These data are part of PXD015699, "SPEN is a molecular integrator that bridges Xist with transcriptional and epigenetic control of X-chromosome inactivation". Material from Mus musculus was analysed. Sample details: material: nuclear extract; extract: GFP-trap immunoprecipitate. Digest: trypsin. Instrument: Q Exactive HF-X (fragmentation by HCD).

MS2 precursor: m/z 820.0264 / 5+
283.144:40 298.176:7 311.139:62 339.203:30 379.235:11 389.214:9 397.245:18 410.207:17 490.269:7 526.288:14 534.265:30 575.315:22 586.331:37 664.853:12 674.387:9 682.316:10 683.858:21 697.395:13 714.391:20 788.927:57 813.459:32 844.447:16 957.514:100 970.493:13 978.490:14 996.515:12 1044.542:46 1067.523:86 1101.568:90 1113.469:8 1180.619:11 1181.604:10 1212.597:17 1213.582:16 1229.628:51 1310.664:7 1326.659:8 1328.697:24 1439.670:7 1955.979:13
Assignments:
y(11): 1067.523
y(11)^2: 534.265
y(12) +I: 1180.619
y(14)^2 +SV: 683.858
y(16)^2 +PI: 788.927
y(16)^3: 526.288
y(21)^3: 714.391
b(18): 1955.979
b(18)^2: 978.490
y(17)-NH3^2: 844.447
int PIS: 298.176
int PIQ: 339.203
int PISV: 397.245
Peptide candidates: {"ATTENLLNLVDQEERSAAPEPIQPISVIPGSGGEKGNHK": "60%"}